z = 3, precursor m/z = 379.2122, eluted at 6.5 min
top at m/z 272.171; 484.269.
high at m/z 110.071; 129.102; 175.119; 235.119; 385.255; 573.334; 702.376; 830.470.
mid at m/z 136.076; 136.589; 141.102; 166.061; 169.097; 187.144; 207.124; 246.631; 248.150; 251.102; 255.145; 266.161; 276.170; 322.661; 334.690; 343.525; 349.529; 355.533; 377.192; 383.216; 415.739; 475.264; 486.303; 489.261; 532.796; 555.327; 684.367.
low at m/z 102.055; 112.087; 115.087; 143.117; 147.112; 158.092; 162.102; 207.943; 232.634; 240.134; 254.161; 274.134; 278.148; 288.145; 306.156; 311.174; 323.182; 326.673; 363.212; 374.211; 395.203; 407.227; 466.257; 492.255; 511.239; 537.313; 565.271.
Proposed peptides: {"APHKESTLPR": "99%"}
Elemental formula: C49H82N16O15 | Theoretical neutral mass: 1134.6146 Da | Error: +0.2 ppm | Cleavages seen: 9 of 9 | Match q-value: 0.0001 | Protein: MICOS complex subunit MIC25 (CHCHD6, Q9BRQ6) | Position in protein: 62-71
Peak identities: 102.055 E immonium, 110.071 H immonium, 112.087 R-NH3 immonium, 136.589 y2(2+), 141.102 a2, 158.092 y1-NH3, 169.097 b2, 175.119 y1, 207.124 internal PH-CO, 235.119 internal PH, 254.161 y2-H2O, 255.145 y2-NH3, 266.161 internal HK, 272.171 y2, 288.145 b3-H2O, 306.156 b3, 323.182 y8(3+), 355.533 y9(3+), 363.212 internal PHK, 377.192 internal HKE-H2O, 385.255 y3, 395.203 internal HKE, 407.227 y7-NH3(2+), 415.739 y7(2+), 475.264 y8-H2O(2+), 484.269 y8(2+), 486.303 y4, 492.255 internal PHKE, 532.796 y9(2+), 555.327 y5-H2O, 573.334 y5, 684.367 y6-H2O, 702.376 y6, 830.470 y7

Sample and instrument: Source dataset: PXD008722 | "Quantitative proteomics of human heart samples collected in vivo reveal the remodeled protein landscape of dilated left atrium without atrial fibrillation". Taxon: Homo sapiens. The sample: material: right atrium biopsy; clinical group: mitral valve regurgitation; fraction: 3. Cleaved with trypsin. Acquisition: HCD on Q Exactive.